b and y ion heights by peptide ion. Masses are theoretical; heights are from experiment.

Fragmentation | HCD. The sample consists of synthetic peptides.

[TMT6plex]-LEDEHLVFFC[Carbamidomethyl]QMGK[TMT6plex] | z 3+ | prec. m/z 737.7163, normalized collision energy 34
376.276 5 y1
426.717 5 y5^2
427.216 100 b5^2
433.297 31 y2
472.297 1 b2
483.758 59 b6^2
533.293 38 b7^2
564.338 24 y3
587.324 13 b3
606.827 14 b8^2
680.361 4 b9^2
692.396 14 y4
716.366 28 b4
760.376 2 b10^2
824.406 2 b11^2
852.427 19 y5
853.425 23 b5
966.509 6 b6
999.495 14 y6
1065.578 5 b7
1146.564 16 y7
1212.646 2 b8
1245.632 4 y8
1359.715 1 b9

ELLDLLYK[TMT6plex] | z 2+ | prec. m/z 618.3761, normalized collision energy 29
243.134 28 b2
376.276 54 y1
471.245 18 b4
539.339 100 y2
584.329 20 b5
652.423 54 y3
765.507 9 y4
880.534 25 y5
993.618 9 y6

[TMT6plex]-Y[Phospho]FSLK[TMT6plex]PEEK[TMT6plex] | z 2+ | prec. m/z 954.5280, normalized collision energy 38
376.276 34 y1
473.200 22 b1
505.318 18 y2
544.839 9 y5^2
589.325 10 b5^2
601.381 4 y6^2
620.268 9 b2
634.361 2 y3
644.897 6 y7^2
702.372 4 b7^2
707.300 8 b3
718.432 10 y8^2
731.414 100 y4
766.894 3 b8^2
820.384 10 b4
1088.672 14 y5
1177.642 35 b5
1201.756 3 y6
1288.788 7 y7
1403.738 3 b7
1435.856 6 y8
1532.780 4 b8

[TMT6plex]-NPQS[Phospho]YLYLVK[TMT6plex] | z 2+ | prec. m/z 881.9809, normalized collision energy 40
344.213 100 b1
376.276 74 y1
441.266 8 b2
475.344 34 y2
569.324 16 b3
588.428 31 y3
751.492 26 y4
864.576 13 y5
1027.639 9 y6

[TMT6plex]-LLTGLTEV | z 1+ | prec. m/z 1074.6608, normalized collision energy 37
343.254 100 b1
348.177 2 y3
456.338 58 b2
557.386 33 b3
614.407 54 b4
727.492 26 b5
828.539 11 b6
957.582 6 b7

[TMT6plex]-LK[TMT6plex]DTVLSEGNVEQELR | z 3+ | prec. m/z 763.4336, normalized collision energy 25
175.119 14 y1
288.203 27 y2
408.273 100 b3^2
458.797 18 b4^2
508.331 50 b5^2
545.304 14 y4
564.873 59 b6^2
608.389 18 b7^2
672.911 36 b8^2
674.347 14 y5
701.421 9 b9^2
758.443 55 b10^2
773.415 5 y6
807.977 23 b11^2
872.498 23 b12^2
887.458 5 y7
936.528 5 b13^2
944.480 27 y8
973.523 9 y15^2
1001.049 32 b14^2
1057.591 9 b15^2
1073.522 14 y9
1160.554 32 y10
1273.638 18 y11
1372.707 5 y12
1473.754 23 y13

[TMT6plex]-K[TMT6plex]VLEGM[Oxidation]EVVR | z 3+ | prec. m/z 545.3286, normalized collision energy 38
175.119 100 y1
274.187 7 y2
294.218 46 b1^2
343.752 46 b2^2
373.256 36 y3
400.294 49 b3^2
464.815 57 b4^2
493.326 36 b5^2
502.298 21 y4
566.844 22 b6^2
587.428 9 b1
631.365 54 b7^2
680.899 18 b8^2
730.433 9 b9^2
835.398 6 y7
948.482 4 y8

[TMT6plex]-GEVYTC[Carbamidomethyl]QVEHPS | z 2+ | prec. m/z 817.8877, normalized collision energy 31
203.103 22 y2
340.162 13 y3
416.234 6 b2
469.204 3 y4
515.303 11 b3
678.366 20 b4
716.840 47 b10^2
765.366 5 b11^2
779.414 22 b5
939.444 17 b6
1067.503 47 b7
1166.571 30 b8
1295.614 100 b9
1432.673 9 b10

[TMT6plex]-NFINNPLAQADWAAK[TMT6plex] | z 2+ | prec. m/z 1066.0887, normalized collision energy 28
344.213 28 b1
376.276 54 y1
447.313 42 y2
491.282 40 b2
518.350 28 y3
604.366 53 b3
704.429 100 y4
718.409 40 b4
819.456 20 y5
832.451 87 b5
890.493 34 y6
929.504 7 b6
1018.552 29 y7
1042.588 23 b7
1089.589 31 y8
1113.625 26 b8
1202.673 3 y9
1241.684 16 b9
1299.726 55 y10
1312.721 10 b10
1413.769 14 y11
1427.748 37 b11
1527.812 18 y12
1613.827 4 b12
1640.896 5 y13
1755.902 5 b14

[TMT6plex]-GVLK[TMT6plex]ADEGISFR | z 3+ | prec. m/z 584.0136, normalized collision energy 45
175.119 100 y1
287.192 49 b1
322.187 14 y2
386.260 62 b2
409.219 14 y3
428.805 20 b4^2
464.323 7 b5^2
499.344 29 b3
521.837 73 b6^2
579.325 45 y5
586.358 26 b7^2
614.869 45 b8^2
626.348 4 y9^2
682.890 5 y10^2
708.367 63 y6
714.927 2 b10^2
732.425 2 y11^2
788.461 3 b11^2
823.394 8 y7
894.432 12 y8